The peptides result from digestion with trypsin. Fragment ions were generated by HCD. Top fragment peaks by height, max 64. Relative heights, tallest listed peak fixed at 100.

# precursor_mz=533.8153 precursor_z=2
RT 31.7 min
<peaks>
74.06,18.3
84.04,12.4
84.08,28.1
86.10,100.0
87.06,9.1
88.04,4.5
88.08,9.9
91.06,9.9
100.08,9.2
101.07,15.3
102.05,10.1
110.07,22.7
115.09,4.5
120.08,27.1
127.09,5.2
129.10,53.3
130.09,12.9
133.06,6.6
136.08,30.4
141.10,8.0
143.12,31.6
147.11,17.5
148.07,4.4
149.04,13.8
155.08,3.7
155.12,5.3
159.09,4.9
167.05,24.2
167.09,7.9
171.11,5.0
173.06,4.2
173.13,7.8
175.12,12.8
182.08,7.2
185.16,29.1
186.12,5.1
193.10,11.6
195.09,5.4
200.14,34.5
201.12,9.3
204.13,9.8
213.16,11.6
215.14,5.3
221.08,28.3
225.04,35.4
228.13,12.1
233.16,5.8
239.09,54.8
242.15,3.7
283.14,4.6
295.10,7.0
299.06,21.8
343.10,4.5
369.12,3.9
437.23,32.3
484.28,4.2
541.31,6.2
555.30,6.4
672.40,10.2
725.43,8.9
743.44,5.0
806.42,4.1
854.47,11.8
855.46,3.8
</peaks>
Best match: VLEALH[+57.0215]SIK
Confidence: more likely than not, 70%
Next best: none close
What each peak is:
<peaks>
74.06,18.3 ?
84.04,12.4 imm(E-H2O)
84.08,28.1 imm(K-NH3)
86.10,100.0 imm(L/I)
87.06,9.1 ?
88.04,4.5 ?
88.08,9.9 ?
91.06,9.9 ?
100.08,9.2 ?
101.07,15.3 ?
102.05,10.1 imm(E)
110.07,22.7 imm(H)
115.09,4.5 ?
120.08,27.1 ?
127.09,5.2 ?
129.10,53.3 y1-H2O
130.09,12.9 y1-NH3
133.06,6.6 ?
136.08,30.4 ?
141.10,8.0 ?
143.12,31.6 ?
147.11,17.5 y1
148.07,4.4 ?
149.04,13.8 ?
155.08,3.7 ?
155.12,5.3 ?
159.09,4.9 ?
167.05,24.2 ?
167.09,7.9 ?
171.11,5.0 ?
173.06,4.2 ?
173.13,7.8 ?
175.12,12.8 ?
182.08,7.2 ?
185.16,29.1 a2
186.12,5.1 ?
193.10,11.6 ?
195.09,5.4 ?
200.14,34.5 ?
201.12,9.3 ?
204.13,9.8 ?
213.16,11.6 b2
215.14,5.3 ?
221.08,28.3 ?
225.04,35.4 ?
228.13,12.1 ?
233.16,5.8 ?
239.09,54.8 ?
242.15,3.7 ?
283.14,4.6 ?
295.10,7.0 ?
299.06,21.8 ?
343.10,4.5 ?
369.12,3.9 ?
437.23,32.3 ?
484.28,4.2 y8^2
541.31,6.2 y4
555.30,6.4 ?
672.40,10.2 ?
725.43,8.9 y6
743.44,5.0 ?
806.42,4.1 ?
854.47,11.8 y7
855.46,3.8 ?
</peaks>